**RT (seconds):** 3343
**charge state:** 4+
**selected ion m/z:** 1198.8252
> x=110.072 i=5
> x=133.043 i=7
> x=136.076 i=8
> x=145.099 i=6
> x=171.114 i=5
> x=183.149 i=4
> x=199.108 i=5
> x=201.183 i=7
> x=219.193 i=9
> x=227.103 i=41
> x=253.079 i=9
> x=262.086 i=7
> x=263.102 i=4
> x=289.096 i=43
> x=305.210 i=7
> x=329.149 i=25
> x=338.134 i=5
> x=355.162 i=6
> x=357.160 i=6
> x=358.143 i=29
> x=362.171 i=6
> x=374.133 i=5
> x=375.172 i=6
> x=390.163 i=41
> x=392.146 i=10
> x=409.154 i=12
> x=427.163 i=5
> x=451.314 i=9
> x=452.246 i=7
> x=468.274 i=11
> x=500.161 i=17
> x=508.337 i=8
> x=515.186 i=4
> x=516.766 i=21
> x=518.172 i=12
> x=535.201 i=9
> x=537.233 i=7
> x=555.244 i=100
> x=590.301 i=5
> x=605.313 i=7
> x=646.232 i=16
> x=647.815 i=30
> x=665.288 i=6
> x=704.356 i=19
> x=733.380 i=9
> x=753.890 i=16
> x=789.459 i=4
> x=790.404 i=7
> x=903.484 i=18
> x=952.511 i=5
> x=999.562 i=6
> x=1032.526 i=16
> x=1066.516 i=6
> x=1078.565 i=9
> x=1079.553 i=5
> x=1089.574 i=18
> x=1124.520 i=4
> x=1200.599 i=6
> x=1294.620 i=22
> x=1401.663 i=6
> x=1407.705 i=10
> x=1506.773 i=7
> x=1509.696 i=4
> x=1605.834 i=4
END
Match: (itraq8)-GNEQGLEFDLVVAVTDGAADAAVDGLHENTEFNHYGSHGK(itraq8)
Estimated confidence: high
Mods: an iTRAQ 8-plex tag on the N-terminus and an iTRAQ 8-plex tag on K40
Chemical formula: C194[13C]14H315N57[15N]2O71
Calculated mass: 4791.3262 Da
Error: -11.4 ppm
Explained intensity: 21%
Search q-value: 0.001
Order taken from the database: G1-E3, F8-D9, A13-N33, G36-H38
Annotation:
110.072 imm H
136.076 imm Y
305.210 tag ion
451.314 y_1
508.337 y_2
605.313 b_3
733.380 b_4
789.459 y_5
790.404 b_5
903.484 b_6
952.511 y_6
1032.526 b_7
1089.574 y_7
1294.620 b_9
1407.705 b_10
1506.773 b_11
1605.834 b_12

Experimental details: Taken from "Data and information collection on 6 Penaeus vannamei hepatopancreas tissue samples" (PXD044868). Sample from Penaeus vannamei. Sample conditions: material: hepatopancreas; treatment: white spot syndrome virus infection; time: 12 h post infection. The digestion used trypsin. Instrument of acquisition: Q Exactive HF.